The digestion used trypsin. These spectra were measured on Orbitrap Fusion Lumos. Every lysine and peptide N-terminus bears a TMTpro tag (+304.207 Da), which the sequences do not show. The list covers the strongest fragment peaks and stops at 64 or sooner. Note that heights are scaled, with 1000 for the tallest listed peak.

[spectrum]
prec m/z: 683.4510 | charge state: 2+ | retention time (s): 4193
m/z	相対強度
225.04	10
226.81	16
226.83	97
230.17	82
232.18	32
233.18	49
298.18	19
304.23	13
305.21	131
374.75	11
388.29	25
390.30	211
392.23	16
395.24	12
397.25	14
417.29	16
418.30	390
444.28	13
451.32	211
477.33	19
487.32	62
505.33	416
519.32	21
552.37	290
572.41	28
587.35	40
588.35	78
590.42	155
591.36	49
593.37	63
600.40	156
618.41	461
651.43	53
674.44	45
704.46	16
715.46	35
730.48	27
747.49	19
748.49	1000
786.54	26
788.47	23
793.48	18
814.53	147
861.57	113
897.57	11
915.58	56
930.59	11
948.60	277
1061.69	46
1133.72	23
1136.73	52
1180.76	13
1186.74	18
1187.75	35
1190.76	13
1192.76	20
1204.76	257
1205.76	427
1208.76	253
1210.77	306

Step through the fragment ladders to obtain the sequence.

Charge 2+ and m/z 683.4510 put the neutral mass of the precursor at 1364.887 Da.

y fragments, read from the C-terminus, starting with one water and one proton (19.018):
y1 451.32: +432.30 = K(+304.21)
y2 552.37: +101.05 = T
y3 651.43: +99.06 = V
y4 748.49: +97.06 = P
y5 861.57: +113.08 = L/I
y6 948.60: +87.03 = S
From the end of the y ladder to the whole peptide (MH+): 417.29 = L/I with the terminal +304.21

Beginning at a proton (1.007), read the b ions from the N-terminus:
b1 418.30: +417.29 = L/I with the terminal +304.21
b2 505.33: +87.03 = S
b3 618.41: +113.08 = L/I
b4 715.46: +97.05 = P
b5 814.53: +99.07 = V
b6 915.58: +101.05 = T
From the last b ion to the whole peptide (MH+ - H2O): 432.30 = K(+304.21)

Record: peptide ISLPVTK, matched; mass 1364.889 Da, calculated. The ladders do not distinguish L from I.

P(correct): 99%
Fragment assignments: 748.49 -> y4; 618.41 -> b3; 505.33 -> b2; 418.30 -> b1; 552.37 -> y2; 948.60 -> y6; 390.30 -> a1; 451.32 -> y1; 600.40 -> b3-H2O; 590.42 -> a3; 814.53 -> b5; 305.21 -> whole tag; 861.57 -> y5; 487.32 -> b2-H2O; 915.58 -> b6; 651.43 -> y3; 674.44 -> precursor-H2O^2; 715.46 -> b4; 730.48 -> y4-H2O; 786.54 -> a5; 298.18 -> internal-SLP; 477.33 -> a2; 930.59 -> y6-H2O; 897.57 -> b6-H2O; 374.75 -> y4^2